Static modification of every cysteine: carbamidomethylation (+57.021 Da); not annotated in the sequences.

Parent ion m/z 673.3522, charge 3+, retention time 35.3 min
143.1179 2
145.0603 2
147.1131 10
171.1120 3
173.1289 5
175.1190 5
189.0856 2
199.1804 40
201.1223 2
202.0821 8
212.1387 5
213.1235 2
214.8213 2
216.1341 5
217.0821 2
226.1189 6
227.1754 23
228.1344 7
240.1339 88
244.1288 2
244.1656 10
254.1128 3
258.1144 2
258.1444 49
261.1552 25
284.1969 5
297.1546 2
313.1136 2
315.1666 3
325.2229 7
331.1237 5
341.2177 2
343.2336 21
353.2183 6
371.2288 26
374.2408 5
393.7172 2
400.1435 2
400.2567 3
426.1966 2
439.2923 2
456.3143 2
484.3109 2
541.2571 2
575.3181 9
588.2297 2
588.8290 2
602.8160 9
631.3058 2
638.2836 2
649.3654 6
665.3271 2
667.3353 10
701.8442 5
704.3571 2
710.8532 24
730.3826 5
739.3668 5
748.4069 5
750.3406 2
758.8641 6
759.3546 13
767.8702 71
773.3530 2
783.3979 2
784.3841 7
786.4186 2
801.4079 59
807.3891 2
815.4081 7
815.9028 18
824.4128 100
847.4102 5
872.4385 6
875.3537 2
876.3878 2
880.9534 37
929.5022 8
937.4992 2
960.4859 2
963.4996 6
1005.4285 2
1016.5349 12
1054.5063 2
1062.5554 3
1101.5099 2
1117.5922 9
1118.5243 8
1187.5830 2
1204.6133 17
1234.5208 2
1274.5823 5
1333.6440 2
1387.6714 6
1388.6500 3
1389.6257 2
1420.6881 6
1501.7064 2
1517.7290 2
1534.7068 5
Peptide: GSLIINSESTSKPESNINK
Probability correct: 0.99
Formula: C84H144N24O33; Calculated mass: 2017.0328 Da; Mass error: +1.0 ppm; Share of listed intensity explained: 83%; Cleavages seen: 16 of 18; Observed mass: 2017.035 Da
Fragment assignments: 824.4128 = y(15) 2+, 240.1339 = b(3)-H2O, 767.8702 = y(14) 2+, 801.4079 = y(7), 258.1444 = b(3), 199.1804 = int(LI-CO), 880.9534 = y(16) 2+, 371.2288 = b(4), 261.1552 = y(2), 710.8532 = y(13) 2+, 227.1754 = int(LI), 343.2336 = a(4), 815.9028 = y(15)-NH3 2+, 1204.6133 = y(11), 759.3546 = y(14)-NH3 2+, 1016.5349 = y(9), 147.1131 = y(1), 667.3353 = y(12) 2+, 602.8160 = y(11) 2+, 1117.5922 = y(10), 575.3181 = y(5), 929.5022 = y(8), 202.0821 = int(NS), 228.1344 = int(IN), 815.4081 = y(15)-H2O 2+, 784.3841 = y(7)-NH3, 1420.6881 = y(13), 872.4385 = y(16)-NH3 2+, 758.8641 = y(14)-H2O 2+, 353.2183 = b(4)-H2O, 173.1289 = int(SL-CO), 374.2408 = y(3), 331.1237 = int(NSE), 701.8442 = y(13)-H2O 2+, 216.1341 = int(SK), 315.1666 = int(INS), 201.1223 = int(SL), 704.3571 = y(6), 244.1288 = y(2)-NH3, 145.0603 = b(2), 297.1546 = int(INS-H2O), 1333.6440 = y(12), 456.3143 = a(5), 1187.5830 = y(11)-NH3, 217.0821 = int(SE), 937.4992 = y(17) 2+, 313.1136 = int(NSE-H2O), 341.2177 = int(IIN), 541.2571 = int(PESNI), 783.3979 = y(7)-H2O, 189.0856 = int(ST), 484.3109 = b(5)

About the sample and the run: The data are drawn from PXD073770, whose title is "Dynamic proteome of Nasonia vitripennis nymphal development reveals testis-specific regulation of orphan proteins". Sample origin: Nasonia vitripennis. Tissues crushed in liquid nitrogen, lysed in PBS with 0.1% SDS and protease inhibitors; 15 µg short-run SDS-PAGE, single band in-gel reduced, alkylated, trypsin-digested; label-free nanoLC-MS/MS on Q Exactive HF. The digest was prepared with trypsin. MS used: Q Exactive HF.